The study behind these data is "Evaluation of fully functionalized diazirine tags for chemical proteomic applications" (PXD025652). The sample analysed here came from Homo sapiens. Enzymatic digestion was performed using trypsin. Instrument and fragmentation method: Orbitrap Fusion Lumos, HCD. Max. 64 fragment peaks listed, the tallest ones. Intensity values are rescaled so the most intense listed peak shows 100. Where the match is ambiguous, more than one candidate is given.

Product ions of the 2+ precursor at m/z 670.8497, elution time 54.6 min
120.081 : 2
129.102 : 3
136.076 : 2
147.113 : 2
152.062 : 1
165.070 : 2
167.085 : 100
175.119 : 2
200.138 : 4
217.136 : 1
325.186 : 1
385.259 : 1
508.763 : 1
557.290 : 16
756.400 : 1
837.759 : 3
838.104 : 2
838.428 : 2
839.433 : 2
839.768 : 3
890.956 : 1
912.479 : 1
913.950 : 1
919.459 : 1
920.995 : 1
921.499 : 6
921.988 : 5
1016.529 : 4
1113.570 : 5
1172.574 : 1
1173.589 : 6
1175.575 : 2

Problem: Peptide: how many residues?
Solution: Residue count: 11.

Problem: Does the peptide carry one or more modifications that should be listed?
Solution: The answer is no.

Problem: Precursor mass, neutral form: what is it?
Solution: 1339.685 Da, the result of (m/z minus 1.00728) times 2.

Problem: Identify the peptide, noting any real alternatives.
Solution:
1. NLPPYVAYFTR - 99%

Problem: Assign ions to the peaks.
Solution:
imm F: 120.081
imm Y: 136.076
y1: 175.119
a2: 200.138
b3: 325.186
y8 2+: 508.763
y9 2+: 557.290
y6: 756.400
y7: 919.459
y9: 1113.570